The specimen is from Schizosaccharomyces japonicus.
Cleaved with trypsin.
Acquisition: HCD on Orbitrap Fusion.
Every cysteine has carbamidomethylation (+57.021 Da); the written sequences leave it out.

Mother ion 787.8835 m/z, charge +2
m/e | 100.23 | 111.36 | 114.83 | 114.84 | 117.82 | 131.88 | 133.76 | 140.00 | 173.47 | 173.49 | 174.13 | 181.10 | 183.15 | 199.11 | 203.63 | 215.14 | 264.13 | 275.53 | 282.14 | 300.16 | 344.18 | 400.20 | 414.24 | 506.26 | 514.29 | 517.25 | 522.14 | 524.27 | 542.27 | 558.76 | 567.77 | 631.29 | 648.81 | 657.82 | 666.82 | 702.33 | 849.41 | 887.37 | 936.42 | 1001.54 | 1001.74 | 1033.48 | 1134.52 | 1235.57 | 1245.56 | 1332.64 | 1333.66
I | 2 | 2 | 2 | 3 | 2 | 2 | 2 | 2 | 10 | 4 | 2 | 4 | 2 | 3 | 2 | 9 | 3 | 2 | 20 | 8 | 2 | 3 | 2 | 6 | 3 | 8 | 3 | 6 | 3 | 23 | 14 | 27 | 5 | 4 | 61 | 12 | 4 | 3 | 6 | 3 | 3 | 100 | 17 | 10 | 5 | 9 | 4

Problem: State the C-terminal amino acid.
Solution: That is lysine (K).

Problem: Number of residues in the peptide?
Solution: 14 residues in total.

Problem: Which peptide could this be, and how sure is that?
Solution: {"ELPTTPSFAPEEEK": "confident"}

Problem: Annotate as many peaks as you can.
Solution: int(PT-H2O) (181.10), int(PT) (199.11), a2 (215.14), int(PTT-H2O) (282.14), int(PTT) (300.16), y9^2 (517.25), b5-H2O (524.27), y10-H2O^2 (558.76), y10^2 (567.77), y5 (631.29), y12-H2O^2 (657.82), y12^2 (666.82), y6 (702.33), y7 (849.41), y8 (936.42), y9 (1033.48), y10 (1134.52), y11 (1235.57), y12 (1332.64)

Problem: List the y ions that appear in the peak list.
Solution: y5, y6, y7, y8, y9, y10, y11 and y12.